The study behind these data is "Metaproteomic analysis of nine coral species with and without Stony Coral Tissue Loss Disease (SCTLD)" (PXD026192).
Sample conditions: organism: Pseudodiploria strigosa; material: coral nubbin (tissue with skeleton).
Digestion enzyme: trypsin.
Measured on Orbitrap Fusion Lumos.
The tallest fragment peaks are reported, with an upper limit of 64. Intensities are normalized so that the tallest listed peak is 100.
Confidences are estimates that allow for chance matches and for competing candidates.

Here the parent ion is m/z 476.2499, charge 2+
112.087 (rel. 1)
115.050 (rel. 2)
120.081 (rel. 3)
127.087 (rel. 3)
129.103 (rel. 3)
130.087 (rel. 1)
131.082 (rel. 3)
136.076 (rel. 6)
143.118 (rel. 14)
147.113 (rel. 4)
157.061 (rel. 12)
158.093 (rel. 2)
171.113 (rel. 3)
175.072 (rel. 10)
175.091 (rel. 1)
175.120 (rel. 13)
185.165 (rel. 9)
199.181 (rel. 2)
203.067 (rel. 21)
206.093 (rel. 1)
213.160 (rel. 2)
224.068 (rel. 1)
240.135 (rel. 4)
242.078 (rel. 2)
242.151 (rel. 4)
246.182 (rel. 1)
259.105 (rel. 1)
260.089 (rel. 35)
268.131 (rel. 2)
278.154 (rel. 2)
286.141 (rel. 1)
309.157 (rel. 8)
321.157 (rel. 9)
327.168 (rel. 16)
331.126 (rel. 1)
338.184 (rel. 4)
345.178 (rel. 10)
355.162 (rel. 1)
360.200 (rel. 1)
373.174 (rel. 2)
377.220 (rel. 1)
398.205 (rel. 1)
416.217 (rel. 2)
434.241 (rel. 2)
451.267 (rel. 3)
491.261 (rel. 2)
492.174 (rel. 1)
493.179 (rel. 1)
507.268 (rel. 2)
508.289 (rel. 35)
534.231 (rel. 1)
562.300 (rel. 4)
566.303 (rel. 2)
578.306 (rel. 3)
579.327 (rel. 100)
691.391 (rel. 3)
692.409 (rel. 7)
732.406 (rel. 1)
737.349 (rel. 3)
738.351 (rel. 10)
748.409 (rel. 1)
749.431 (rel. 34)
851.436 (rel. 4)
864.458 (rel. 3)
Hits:
1. SDGIAGLYR | 0.99
PTMs: none
Chemical formula: C41H66N12O14
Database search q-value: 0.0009
Marked peaks: 112.09: R-NH3 immonium; 136.08: Y immonium; 143.12: GI-CO internal; 158.09: y(1)-NH3; 171.11: GI internal; 175.07: a(2); 175.12: y(1); 203.07: b(2); 242.08: b(3)-H2O; 242.15: GIA internal; 260.09: b(3); 286.14: DGI internal; 321.16: y(2)-NH3; 338.18: y(2); 345.18: a(4); 355.16: b(4)-H2O; 373.17: b(4); 434.24: y(3)-NH3; 451.27: y(3); 491.26: y(4)-NH3; 508.29: y(4); 562.30: y(5)-NH3; 579.33: y(5); 692.41: y(6); 732.41: y(7)-NH3; 749.43: y(7); 864.46: y(8)